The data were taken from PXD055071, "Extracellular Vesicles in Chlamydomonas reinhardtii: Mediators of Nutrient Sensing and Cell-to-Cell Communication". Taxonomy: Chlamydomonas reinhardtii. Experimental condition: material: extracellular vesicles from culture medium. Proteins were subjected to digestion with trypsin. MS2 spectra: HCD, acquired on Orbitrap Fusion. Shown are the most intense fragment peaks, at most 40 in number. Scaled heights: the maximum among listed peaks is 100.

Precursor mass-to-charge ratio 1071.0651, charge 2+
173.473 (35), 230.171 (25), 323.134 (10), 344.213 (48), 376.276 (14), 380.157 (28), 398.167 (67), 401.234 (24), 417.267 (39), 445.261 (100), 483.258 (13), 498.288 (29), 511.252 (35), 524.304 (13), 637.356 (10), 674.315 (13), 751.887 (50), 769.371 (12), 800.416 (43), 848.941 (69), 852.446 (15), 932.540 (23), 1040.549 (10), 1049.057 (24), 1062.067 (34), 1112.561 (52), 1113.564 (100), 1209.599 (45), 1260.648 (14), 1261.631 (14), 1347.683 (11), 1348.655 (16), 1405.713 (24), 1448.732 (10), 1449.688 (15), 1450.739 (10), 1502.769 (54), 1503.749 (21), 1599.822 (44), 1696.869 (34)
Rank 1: [+229.1629]-NTPPPPVPTLEC[+57.0215]GTLYR [secure, 99%]
Modified residues: a TMT 6/10/11-plex tag on the N-terminus and carbamidomethylation on C12
Elemental formula: C93[13C]4H154N23[15N]O28S
Calculated mass: 2140.1190 Da
Backbone bonds with an ion: 7 of 16
Source protein: Peptidase C1A papain C-terminal domain-containing protein (CHLRE_17g697300v5, A0A2K3CNP0)
Taxon: Chlamydomonas reinhardtii
Order taken from the database: P6-V7, P8-E11, C12-R17
Explained peaks: 230.171 [whole tag], 344.213 [b1], 417.267 [a2], 445.261 [b2], 524.304 [b3-H2O], 637.356 [PVPTLE internal], 751.887 [y13^2+], 769.371 [y6], 800.416 [y14^2+], 848.941 [y15^2+], 932.540 [b7], 1062.067 [precursor-H2O^2+], 1209.599 [y10], 1405.713 [y12], 1502.769 [y13], 1599.822 [y14], 1696.869 [y15]